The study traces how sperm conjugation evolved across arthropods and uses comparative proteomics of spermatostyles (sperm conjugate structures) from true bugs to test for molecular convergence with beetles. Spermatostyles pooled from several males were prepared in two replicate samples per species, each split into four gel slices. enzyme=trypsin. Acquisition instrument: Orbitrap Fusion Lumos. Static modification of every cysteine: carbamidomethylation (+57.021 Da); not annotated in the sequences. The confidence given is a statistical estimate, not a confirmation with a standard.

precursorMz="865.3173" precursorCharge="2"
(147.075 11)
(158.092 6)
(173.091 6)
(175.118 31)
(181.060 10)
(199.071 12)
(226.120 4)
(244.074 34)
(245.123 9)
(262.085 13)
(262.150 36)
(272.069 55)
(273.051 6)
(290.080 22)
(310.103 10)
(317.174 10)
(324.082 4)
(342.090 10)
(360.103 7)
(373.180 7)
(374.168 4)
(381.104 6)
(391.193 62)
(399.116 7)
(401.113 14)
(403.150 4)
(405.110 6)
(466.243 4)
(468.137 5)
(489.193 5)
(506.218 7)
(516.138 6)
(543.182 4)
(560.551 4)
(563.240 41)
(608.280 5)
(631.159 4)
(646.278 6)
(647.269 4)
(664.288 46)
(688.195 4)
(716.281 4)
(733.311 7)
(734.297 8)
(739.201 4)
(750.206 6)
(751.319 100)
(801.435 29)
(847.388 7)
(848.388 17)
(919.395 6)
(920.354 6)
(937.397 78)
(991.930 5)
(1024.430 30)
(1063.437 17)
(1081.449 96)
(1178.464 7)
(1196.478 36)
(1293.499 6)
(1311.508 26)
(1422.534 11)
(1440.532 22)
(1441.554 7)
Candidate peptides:
1) ECEDDGSWSTGDESR [firm]
Mods: only the fixed ones
Formula: C66H96N20O33S
Monoisotopic mass: 1728.6169 Da
Share of listed intensity explained: 75%
Neutral mass: 1728.620 Da
Stretches of unproven order: E1-C2
Explained peaks: 175.118 y1 +R, 262.150 y2 +S, 391.193 y3 +E, 506.218 y4 +D, 563.240 y5 +G, 664.288 y6 +T, 751.319 y7 +S, 937.397 y8 +W, 1024.430 y9 +S, 1081.449 y10 +G, 1196.478 y11 +D, 1311.508 y12 +D, 290.080 b2 +EC, 158.092 y1-NH3, 245.123 y2-NH3, 373.180 y3-H2O, 374.168 y3-NH3, 489.193 y4-NH3, 646.278 y6-H2O, 733.311 y7-H2O, 734.297 y7-NH3, 919.395 y8-H2O, 1063.437 y10-H2O, 1178.464 y11-H2O, 1293.499 y12-H2O, 1422.534 y13-H2O, 272.069 b2-H2O, 401.113 b3-H2O, 516.138 b4-H2O, 631.159 b5-H2O, 262.085 a2, 342.090 internal-EDD-H2O, 360.103 internal-EDD